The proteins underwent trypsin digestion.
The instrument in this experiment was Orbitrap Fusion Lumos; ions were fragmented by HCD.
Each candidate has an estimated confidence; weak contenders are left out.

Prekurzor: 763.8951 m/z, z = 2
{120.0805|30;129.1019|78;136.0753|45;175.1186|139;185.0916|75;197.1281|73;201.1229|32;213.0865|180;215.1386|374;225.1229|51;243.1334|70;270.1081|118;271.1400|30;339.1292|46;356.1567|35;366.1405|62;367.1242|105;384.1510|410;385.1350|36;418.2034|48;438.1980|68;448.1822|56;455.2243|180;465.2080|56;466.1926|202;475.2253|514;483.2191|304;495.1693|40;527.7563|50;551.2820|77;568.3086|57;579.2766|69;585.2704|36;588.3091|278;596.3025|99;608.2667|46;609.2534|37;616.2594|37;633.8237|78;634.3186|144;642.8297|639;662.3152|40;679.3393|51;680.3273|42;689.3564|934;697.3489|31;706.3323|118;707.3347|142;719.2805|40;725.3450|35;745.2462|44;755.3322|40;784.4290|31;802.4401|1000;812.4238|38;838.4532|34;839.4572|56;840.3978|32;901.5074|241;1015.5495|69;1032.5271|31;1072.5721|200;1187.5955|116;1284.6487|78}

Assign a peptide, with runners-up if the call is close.
ELPDGNVITIGNER
Assignment confidence: 99%

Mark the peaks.
175.1186	y1 +R
418.2034	y3 +NE
475.2253	y4 +G
588.3091	y5 +I
689.3564	y6 +T
802.4401	y7 +I
901.5074	y8 +V
1015.5495	y9 +N
1072.5721	y10 +G
1187.5955	y11 +D
1284.6487	y12 +P
642.8297	y12++
243.1334	b2 +EL
725.3450	b7
784.4290	y7-H2O
633.8237	y12-H2O++
634.3186	y12-NH3++
225.1229	b2-H2O
608.2667	b6-H2O
609.2534	b6-NH3
707.3347	b7-H2O
215.1386	a2
697.3489	a7
185.0916	int PD-CO
213.0865	int PD
270.1081	int PDG
271.1400	int GNV
384.1510	int PDGN
483.2191	int PDGNV
596.3025	int PDGNVI